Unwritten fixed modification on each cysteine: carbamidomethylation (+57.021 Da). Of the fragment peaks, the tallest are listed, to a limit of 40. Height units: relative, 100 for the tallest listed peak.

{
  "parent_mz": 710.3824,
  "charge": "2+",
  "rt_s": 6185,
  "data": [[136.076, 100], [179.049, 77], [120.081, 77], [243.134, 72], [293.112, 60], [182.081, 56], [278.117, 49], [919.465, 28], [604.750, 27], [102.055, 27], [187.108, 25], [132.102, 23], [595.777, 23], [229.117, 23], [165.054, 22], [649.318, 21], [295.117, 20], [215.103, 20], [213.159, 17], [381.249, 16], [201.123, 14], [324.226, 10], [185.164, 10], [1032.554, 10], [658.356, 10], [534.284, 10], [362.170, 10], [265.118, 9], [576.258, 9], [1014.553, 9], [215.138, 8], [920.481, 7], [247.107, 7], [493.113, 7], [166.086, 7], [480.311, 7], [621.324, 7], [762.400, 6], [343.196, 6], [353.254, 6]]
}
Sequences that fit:
1. DLYSGLIGPLIVC (confidence 0.85)
Molecular formula: C65H106N14O19S
Error: +1.6 ppm
Intensity explained: 35%
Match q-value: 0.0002
Species: Homo sapiens
Peak labels: 136.076 [imm. Y], 179.049 [y1], 201.123 [a2], 229.117 [b2], 278.117 [y2], 324.226 [int PLI], 381.249 [int LIGP], 621.324 [a6], 649.318 [b6], 658.356 [y6], 762.400 [b7]

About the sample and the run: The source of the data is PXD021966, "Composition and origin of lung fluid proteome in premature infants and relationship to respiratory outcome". The sample was prepared from Homo sapiens. The sample: material: tracheal aspirate; clinical group: intubated premature infant with lung injury. The proteins had been digested by trypsin. Measured on Q Exactive (HCD).